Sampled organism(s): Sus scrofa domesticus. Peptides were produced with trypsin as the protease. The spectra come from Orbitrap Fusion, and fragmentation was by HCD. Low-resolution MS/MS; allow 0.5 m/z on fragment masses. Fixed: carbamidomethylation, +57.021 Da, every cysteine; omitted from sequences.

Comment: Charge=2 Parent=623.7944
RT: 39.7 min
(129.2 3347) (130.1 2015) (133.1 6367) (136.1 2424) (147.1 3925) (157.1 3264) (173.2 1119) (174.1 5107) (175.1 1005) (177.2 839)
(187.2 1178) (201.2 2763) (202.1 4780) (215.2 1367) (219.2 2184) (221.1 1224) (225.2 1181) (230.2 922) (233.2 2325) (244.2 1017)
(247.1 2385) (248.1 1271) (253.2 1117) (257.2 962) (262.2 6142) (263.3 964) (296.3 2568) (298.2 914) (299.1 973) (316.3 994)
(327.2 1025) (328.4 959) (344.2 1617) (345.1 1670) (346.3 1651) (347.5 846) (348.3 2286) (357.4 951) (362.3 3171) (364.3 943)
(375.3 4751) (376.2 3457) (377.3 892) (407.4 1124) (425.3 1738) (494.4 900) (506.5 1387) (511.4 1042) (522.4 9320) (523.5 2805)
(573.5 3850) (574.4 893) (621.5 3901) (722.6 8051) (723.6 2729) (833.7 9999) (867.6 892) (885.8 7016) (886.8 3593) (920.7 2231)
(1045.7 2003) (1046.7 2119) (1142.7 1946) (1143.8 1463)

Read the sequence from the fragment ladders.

In neutral form, the 2+ precursor at m/z 623.7944 has a mass of 1245.574 Da.

The y ladder begins at 19.018 (water plus a proton) and is read from the C-terminus:
y1 147.1: +128.1 = K/Q
y2 262.2: +115.1 = D
y3 375.3: +113.1 = L/I
y4 522.4: +147.1 = F
y5 621.5: +99.1 = V
y6 722.6: +101.1 = T
y7 885.8: +163.2 = Y
y8 1045.7: +159.9 = C(+57.02)
From the final y ion to the full peptide (MH+): 200.9 = a gap that fits N + S (order open)

We read the b series from the N-terminus, starting from a proton (1.007):
b2 202.1: +201.1 = a gap that fits N + S (order open)
b3 362.3: +160.2 = C(+57.02)

Putting the steps together: [gap 201.1]CYTVFLD(K/Q). This is not a full sequence. Leu and Ile weigh the same, so both are written L.

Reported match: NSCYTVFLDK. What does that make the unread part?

201.1 = NS (calculated 201.075)
The peptide's calculated mass is 1245.570 Da.

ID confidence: 0.99
Annotated peaks:
y1 147.1
y2 262.2
y3 375.3
y4 522.4
y5 621.5
y6 722.6
y7 885.8
y8 1045.7
b2 202.1
b3 362.3
y1-H2O 129.2
y2-H2O 244.2
y3-H2O 357.4
y7-H2O 867.6
b3-H2O 344.2
b3-NH3 345.1
a2 174.1
imm. Y 136.1
y6 iso1 723.6
y7 iso1 886.8